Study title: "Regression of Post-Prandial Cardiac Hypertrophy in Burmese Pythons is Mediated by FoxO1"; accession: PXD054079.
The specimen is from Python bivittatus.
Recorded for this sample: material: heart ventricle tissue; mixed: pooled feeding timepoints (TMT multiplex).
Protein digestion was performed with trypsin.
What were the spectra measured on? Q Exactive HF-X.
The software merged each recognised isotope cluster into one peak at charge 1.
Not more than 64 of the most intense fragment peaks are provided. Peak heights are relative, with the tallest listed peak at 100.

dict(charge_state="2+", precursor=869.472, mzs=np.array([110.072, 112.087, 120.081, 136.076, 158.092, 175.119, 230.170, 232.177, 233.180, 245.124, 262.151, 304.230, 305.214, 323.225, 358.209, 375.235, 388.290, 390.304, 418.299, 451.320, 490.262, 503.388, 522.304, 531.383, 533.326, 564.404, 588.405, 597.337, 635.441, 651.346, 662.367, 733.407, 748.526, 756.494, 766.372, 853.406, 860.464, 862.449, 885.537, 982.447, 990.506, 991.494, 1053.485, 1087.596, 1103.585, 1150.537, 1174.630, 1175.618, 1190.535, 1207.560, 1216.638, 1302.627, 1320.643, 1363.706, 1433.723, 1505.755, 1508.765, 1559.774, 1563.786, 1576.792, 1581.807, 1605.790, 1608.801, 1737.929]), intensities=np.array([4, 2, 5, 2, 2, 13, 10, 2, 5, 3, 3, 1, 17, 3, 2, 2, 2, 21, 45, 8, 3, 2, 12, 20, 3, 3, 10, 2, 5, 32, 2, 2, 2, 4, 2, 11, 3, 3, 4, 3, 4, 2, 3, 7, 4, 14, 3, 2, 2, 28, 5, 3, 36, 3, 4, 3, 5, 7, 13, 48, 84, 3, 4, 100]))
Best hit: (tmtpro)-ILGPAESDEFLSR
How sure: very strong, 99%
Formula: C71[13C]7H125N17[15N]2O25 | Intensity explained: 63% | Backbone bonds with an ion: 12 of 12 | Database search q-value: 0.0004 | Protein's organism: Python bivittatus
Assigned peaks: {"112.09": "R-NH3 immonium", "120.08": "F immonium", "158.09": "y1-NH3", "175.12": "y1", "245.12": "y2-NH3", "262.15": "y2", "305.21": "cleaved tag", "358.21": "y3-NH3", "375.24": "y3", "390.30": "a1", "418.30": "b1", "503.39": "a2", "522.30": "y4", "531.38": "b2", "588.41": "b3", "651.35": "y5", "756.49": "b5", "766.37": "y6", "853.41": "y7", "860.46": "p-H2O(2+)", "885.54": "b6", "982.45": "y8", "1053.49": "y9", "1087.60": "b8", "1150.54": "y10", "1190.54": "y11-NH3", "1207.56": "y11", "1216.64": "b9", "1302.63": "y12-H2O", "1320.64": "y12", "1363.71": "b10", "1737.93": "p"}